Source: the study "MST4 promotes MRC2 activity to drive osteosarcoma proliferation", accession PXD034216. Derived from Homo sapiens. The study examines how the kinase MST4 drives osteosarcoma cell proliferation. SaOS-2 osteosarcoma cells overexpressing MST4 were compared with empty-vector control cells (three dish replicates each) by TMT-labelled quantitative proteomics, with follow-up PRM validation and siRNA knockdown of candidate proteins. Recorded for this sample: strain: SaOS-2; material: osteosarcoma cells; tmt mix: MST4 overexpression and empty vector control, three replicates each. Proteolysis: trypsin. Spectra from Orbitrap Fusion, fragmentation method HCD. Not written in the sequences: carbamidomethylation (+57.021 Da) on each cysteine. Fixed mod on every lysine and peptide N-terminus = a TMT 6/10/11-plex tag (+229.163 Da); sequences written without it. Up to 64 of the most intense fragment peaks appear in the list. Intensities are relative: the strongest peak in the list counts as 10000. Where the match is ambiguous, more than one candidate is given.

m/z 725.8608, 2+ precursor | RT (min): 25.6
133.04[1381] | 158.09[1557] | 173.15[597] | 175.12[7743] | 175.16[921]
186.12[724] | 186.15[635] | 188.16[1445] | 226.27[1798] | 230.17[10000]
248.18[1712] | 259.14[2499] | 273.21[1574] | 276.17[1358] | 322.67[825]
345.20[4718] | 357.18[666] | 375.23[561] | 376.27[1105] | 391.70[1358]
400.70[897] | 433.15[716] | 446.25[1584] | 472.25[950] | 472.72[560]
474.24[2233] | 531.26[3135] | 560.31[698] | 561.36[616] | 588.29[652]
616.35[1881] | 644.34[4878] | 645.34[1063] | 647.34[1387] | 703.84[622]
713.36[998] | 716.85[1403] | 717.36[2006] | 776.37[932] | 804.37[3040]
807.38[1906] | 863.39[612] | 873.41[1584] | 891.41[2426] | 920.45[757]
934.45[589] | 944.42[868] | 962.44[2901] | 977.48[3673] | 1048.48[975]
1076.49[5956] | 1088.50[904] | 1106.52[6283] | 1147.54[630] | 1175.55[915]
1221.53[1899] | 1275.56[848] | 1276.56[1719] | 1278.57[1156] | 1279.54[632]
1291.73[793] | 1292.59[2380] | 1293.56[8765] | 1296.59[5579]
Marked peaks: immonium C(cam) at 133.04; y(1)-NH3 at 158.09; y(1) at 175.12; whole tag at 230.17; y(2)-NH3 at 259.14; y(2) at 276.17; b(1) at 345.20; y(3) at 375.23; int. CSAN at 433.15; a(2) at 446.25; y(4)-NH3 at 472.25; b(2) at 474.24; b(3) at 531.26; y(5) at 560.31; a(4) at 616.35; b(4) at 644.34; y(6) at 647.34; p-H2O++ at 716.85; p-NH3++ at 717.36; b(5) at 804.37; y(7) at 807.38; b(6) at 891.41; a(7) at 934.45; b(7)-H2O at 944.42; b(7) at 962.44; y(9) at 977.48; b(8) at 1076.49; y(10)-H2O at 1088.50; y(10) at 1106.52; b(9) at 1175.55
Likeliest peptide: DEGLCSANVTR
Assignment confidence: 99%
Lower-ranked matches: -
Chemical formula: C55[13C]4H100N17[15N]O22S; Bonds covered: 10 of 10; Taxon: Homo sapiens; Neutral mass: 1449.707 Da